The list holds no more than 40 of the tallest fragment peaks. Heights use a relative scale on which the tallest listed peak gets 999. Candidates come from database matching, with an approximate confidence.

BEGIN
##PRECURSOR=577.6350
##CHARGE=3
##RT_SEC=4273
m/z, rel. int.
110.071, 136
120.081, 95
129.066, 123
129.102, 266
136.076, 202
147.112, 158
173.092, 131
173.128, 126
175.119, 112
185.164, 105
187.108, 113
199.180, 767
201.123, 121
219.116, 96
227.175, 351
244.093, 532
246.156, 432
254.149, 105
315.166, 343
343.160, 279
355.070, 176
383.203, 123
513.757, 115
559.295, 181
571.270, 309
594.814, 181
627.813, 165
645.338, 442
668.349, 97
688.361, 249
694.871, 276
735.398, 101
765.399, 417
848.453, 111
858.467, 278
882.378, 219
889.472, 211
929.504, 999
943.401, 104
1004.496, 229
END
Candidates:
1) AGDVVTALN[Deamidated]GETIKDAR [almost certain, 99%]
Modified residues: deamidation on N9; Theoretical neutral mass: 1729.8846 Da; Mass error: -0.8 ppm; Share of listed intensity explained: 36%; Residues the ladder does not order: A1-G2, G10-D15
Marked peaks: 175.119 (y1); 246.156 (y2); 889.472 (y8); 1004.496 (y9); 559.295 (y10 2+); 594.814 (y11 2+); 645.338 (y12 2+); 694.871 (y13 2+); 129.066 (b2); 244.093 (b3); 343.160 (b4); 735.398 (y14-H2O 2+); 315.166 (a4)

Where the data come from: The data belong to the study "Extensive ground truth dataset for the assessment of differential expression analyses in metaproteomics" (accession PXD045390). The sample was digested using trypsin. Measured on Orbitrap Exploris 480 (HCD).